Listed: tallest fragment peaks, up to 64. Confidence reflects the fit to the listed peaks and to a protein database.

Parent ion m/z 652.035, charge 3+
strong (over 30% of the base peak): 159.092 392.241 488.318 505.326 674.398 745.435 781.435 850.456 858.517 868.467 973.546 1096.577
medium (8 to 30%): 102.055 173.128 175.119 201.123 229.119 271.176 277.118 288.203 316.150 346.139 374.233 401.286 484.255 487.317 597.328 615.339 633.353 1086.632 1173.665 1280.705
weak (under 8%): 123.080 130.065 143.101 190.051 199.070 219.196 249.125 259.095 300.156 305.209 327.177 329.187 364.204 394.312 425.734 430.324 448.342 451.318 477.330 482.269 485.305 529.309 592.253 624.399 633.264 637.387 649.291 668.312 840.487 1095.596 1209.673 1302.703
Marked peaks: y1 = 175.119, y2 = 288.203, y3 = 401.286, y4 = 488.318, y5 = 674.398, y6 = 745.435, y7 = 858.517, y8 = 973.546, y9 = 1086.632, y10 = 1173.665, y11 = 1302.703, b1 = 392.241, b2 = 505.326, b4 = 781.435, b5 = 868.467, b7 = 1096.577, b8 = 1209.673, b9 = 1280.705, y2-17 = 271.176, y5-17^2+ = 329.187, b2-18 = 487.317, b5-18 = 850.456, a2 = 477.330, a3 = 624.399, int. SL-28 = 173.128, int. SL = 201.123, int. LD = 229.119, int. FE-28 = 249.125, int. FE = 277.118, int. DLA = 300.156, int. SLD = 316.150, immonium E = 102.055, immonium W = 159.092
Possible identities:
#1 (+304.21)-SIFESLDLAWSILR - confident, 99%
Chemical formula: C84[13C]7H144N21[15N]O25
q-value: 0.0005
Protein's organism: Phaeodactylum tricornutum
Observed mass: 1953.083 Da

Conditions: The biological source of the sample is Phaeodactylum tricornutum. The peptides result from digestion with trypsin. Run on LTQ Orbitrap Velos.